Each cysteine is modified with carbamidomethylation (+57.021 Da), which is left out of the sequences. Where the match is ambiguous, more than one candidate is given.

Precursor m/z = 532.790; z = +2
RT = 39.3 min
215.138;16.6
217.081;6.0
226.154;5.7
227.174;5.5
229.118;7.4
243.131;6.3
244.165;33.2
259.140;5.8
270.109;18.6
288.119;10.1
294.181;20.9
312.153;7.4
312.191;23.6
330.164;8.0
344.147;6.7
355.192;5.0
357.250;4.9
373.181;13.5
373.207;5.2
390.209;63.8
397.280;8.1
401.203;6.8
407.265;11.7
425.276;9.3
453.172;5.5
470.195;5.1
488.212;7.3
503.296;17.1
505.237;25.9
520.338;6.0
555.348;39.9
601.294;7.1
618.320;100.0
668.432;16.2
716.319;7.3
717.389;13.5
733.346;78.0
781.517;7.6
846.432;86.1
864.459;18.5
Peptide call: TVFVDAVTGR
Chance of being right: 0.90
Chemical formula: C47H77N13O15 | Bonds covered: 4 of 9 | Neutral mass: 1063.565 Da | Order taken from the database: T1-V2, A6-R10
Peak assignments: y5 503.296 | y6 618.320 | y7 717.389 | y8 864.459 | y6-NH3 601.294 | y8-H2O 846.432

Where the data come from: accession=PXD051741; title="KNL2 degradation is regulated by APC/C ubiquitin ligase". The sample comes from Arabidopsis thaliana. Sample conditions: extract: IgG bead affinity purification, in-gel tryptic digest. Digestion: trypsin. The mass spectrometer used for acquisition was maXis.